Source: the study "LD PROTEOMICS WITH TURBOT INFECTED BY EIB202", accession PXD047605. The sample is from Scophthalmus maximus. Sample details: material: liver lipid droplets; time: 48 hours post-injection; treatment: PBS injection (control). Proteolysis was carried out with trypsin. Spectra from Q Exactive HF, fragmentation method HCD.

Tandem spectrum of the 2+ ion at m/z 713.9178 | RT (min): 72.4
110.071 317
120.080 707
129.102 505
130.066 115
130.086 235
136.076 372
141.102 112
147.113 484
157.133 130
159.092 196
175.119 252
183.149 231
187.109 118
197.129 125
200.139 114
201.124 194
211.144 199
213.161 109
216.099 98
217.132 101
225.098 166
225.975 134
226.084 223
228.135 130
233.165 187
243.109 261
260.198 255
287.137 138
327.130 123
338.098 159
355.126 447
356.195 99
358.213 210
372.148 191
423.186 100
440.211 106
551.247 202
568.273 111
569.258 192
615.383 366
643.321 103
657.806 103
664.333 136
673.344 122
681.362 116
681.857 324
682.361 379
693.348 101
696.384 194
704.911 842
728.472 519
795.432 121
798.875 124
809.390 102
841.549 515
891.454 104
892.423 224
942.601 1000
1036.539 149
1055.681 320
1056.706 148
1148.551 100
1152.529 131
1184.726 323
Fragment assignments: y_1-H2O = 129.102; y_1-NH3 = 130.086; y_1 = 147.113; IN-CO internal = 200.139; b_2-H2O = 225.098; b_2-NH3 = 226.084; IN internal = 228.135; b_2 = 243.109; y_2 = 260.198; b_3-NH3 = 355.126; INQ internal = 356.195; b_3 = 372.148; b_5-H2O = 568.273; b_5-NH3 = 569.258; y_5 = 615.383; b_6-H2O = 681.362; p-H2O++ = 704.911; y_6 = 728.472; b_7-NH3 = 795.432; y_7 = 841.549; y_8 = 942.601; b_9-H2O = 1036.539; y_9 = 1055.681; y_10 = 1184.726
Proposed peptide: QNELTLINQLLK
Reliability: 0.99
Other contenders: none
PTMs: none; Calculated monoisotopic mass: 1425.8191 Da; Error: +1.3 ppm; Explained intensity: 52%; Bond coverage: 8 of 11; Order not shown by the fragments: Q1-N2, N8-L10